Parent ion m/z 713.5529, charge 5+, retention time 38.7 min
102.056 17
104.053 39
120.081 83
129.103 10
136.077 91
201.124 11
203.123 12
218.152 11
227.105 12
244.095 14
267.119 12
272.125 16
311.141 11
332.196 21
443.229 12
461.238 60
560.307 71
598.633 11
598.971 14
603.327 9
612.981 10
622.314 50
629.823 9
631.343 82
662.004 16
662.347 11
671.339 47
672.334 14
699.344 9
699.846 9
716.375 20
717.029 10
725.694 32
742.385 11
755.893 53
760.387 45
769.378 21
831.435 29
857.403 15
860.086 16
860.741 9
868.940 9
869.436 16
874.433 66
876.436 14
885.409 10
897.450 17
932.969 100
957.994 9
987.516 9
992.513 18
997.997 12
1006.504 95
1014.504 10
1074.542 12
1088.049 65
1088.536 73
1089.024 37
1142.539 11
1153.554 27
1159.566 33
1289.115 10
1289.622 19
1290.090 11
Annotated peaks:
- 102.056: imm E
- 104.053: imm M
- 120.081: imm F
- 129.103: y(1)-H2O
- 136.077: imm Y
- 201.124: y(2)-NH3
- 218.152: y(2)
- 227.105: int PE
- 244.095: int NE
- 272.125: int VGD
- 311.141: int FY
- 332.196: y(3)
- 443.229: y(4)-H2O
- 461.238: y(4)
- 560.307: y(5)
- 598.633: b(16)(3+)
- 598.971: b(16)(3+) 13C
- 603.327: b(5)
- 622.314: b(17)(3+)
- 629.823: y(12)(2+)
- 631.343: y(6)
- 671.339: b(18)(3+)
- 699.344: b(12)(2+)
- 699.846: b(12)(2+) 13C
- 725.694: b(19)(3+)
- 742.385: y(7)-H2O
- 755.893: b(13)(2+)
- 760.387: y(7)
- 769.378: b(20)(3+)
- 831.435: b(7)
- 857.403: y(8)-NH3
- 868.940: b(15)(2+)
- 869.436: b(15)(2+) 13C
- 874.433: y(8)
- 897.450: b(16)(2+)
- 932.969: b(17)(2+)
- 987.516: y(9)
- 997.997: b(18)-NH3(2+)
- 1006.504: b(18)(2+)
- 1142.539: y(11)-NH3
- 1153.554: b(20)(2+)
- 1159.566: y(11)
- 1289.115: b(23)(2+)
- 1289.622: b(23)(2+) 13C
Sequence: GFREIIDGKHDELPEGAFYMVGDINEAVENAK
Assignment confidence: almost certain
Formula: C157H239N41O52S | Monoisotopic mass: 3562.7038 Da | Intensity explained: 77% | Backbone bonds with an ion: 19 of 31 | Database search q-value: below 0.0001 | Protein: ATP synthase subunit beta (atpD, A0A4P6I4U9) | Stretches of unproven order: G1-I5, I6-D7, G8-E12, P14-E15, G22-D23, A31-K32

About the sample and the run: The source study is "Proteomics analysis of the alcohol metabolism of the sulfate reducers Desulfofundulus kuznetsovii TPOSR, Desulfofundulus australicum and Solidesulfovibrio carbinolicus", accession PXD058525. Recorded for this sample: material: cells; genotype: wild type; treatment: electron donor: ethanol; dose: 20 mM; medium: sulfate basal medium with cobalt and vitamin B12; time: mid-exponential phase. The digesting enzyme was trypsin. Instrument used: Orbitrap Exploris 480. Fragmentation used: HCD.